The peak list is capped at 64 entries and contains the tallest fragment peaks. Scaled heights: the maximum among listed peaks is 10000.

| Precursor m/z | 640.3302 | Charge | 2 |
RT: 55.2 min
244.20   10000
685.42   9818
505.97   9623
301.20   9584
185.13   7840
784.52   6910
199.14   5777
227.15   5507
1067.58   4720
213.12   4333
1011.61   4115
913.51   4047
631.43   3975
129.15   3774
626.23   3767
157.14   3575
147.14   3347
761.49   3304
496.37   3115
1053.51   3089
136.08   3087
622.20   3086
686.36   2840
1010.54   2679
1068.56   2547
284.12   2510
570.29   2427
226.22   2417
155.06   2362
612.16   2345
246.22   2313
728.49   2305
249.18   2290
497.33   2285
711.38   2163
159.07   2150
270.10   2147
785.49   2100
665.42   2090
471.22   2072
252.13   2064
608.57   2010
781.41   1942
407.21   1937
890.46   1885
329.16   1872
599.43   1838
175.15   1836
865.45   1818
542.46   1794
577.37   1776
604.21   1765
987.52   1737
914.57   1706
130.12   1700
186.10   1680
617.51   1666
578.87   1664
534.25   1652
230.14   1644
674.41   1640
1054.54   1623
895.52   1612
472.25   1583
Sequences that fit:
1. [Delta:H(2)C(2)]-GEGPEVDVNLPK (prob. 85%)
Modified residues: an acetaldehyde adduct on the N-terminus
Precursor error: +0.2 ppm
Explained intensity: 51%
Bonds covered: 9 of 11
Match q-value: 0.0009
Measured neutral mass: 1278.646 Da
Peak annotations:
129.15 y1-H2O+
147.14 y1+
185.13 a2+
213.12 b2+
226.22 y2-H2O+
244.20 y2+
252.13 b3-H2O+
270.10 b3+
471.22 y4+
496.37 b5+
505.97 y9++
534.25 y10++
570.29 y5+
577.37 b6-H2O+
631.43 prec-H2O++
685.42 y6+
686.36 y6+ 13C
781.41 a8+
784.52 y7+
785.49 y7+ 13C
895.52 y8-H2O+
913.51 y8+
914.57 y8+ 13C
1010.54 y9+
1067.58 y10+
1068.56 y10+ 13C

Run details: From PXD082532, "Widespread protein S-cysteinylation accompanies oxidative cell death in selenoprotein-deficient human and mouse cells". Species listed for the study: Homo sapiens and Mus musculus. Sample details: extract: in-gel tryptic digest. The digest was prepared with trypsin. Fragmentation: HCD; instrument: Orbitrap Fusion Lumos. Fragments were measured at unit resolution, so match them within 0.5 m/z.